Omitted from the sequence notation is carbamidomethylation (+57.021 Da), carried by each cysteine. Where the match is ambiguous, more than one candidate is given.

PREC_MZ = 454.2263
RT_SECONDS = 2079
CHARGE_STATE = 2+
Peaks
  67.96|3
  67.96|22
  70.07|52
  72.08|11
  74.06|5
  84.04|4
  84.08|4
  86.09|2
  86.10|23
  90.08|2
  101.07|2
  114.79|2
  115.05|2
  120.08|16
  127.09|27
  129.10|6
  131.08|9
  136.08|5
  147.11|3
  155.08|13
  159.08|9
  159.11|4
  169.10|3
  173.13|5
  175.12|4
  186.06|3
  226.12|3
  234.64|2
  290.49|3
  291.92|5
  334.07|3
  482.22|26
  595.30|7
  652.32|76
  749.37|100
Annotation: 175.12 y(1) +R, 482.22 y(3) +CF, 595.30 y(4) +I, 652.32 y(5) +G, 749.37 y(6) +P, 159.08 b(2) +TG, 74.06 a(1), 131.08 a(2), 127.09 GP-CO internal, 155.08 GP internal, 70.07 imm(P), 86.10 imm(L/I), 120.08 imm(F)
Rank 1: TGPGICFR
Probability: 99%
Lower-ranked matches: nothing close
Bonds covered: 5 of 7
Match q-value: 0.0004
Residues whose order the peaks leave open: T1-G2, C6-F7

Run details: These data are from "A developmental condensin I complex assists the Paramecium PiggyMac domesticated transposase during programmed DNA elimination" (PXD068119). This sample is of Paramecium tetraurelia origin. Protease: trypsin. Instrument | timsTOF Pro 2.